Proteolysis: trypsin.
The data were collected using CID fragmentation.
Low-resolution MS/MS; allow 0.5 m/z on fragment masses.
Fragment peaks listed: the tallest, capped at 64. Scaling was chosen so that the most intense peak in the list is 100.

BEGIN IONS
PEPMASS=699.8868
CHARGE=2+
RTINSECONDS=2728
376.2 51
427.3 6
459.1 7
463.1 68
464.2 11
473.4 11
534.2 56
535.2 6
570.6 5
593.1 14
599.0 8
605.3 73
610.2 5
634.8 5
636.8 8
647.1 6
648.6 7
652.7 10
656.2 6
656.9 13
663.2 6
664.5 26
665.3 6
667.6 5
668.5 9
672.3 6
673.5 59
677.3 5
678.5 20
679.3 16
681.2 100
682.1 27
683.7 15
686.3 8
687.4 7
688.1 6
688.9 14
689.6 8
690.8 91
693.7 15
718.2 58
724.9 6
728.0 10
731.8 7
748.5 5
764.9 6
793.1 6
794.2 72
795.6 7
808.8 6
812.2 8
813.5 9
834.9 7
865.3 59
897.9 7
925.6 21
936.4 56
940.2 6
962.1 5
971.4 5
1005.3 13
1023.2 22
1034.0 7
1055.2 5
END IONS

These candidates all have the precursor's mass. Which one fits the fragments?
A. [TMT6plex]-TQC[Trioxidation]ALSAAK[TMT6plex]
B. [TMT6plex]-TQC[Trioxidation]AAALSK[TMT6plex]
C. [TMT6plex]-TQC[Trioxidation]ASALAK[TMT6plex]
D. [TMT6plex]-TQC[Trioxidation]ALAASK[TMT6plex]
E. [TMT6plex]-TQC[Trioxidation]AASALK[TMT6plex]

D

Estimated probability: 0.90
Peak assignments:
b4	681.2
prec-H2O++	690.8
y4	605.3
b5	794.2
y2	463.1
b6	865.3
y5	718.2
b7	936.4
y3	534.2
y1	376.2
b4 isotope	682.1
b3-NH3	593.1
b8-H2O	1005.3
y2 isotope	464.2
b2	459.1
y3 isotope	535.2
b4-H2O	663.2
b3	610.2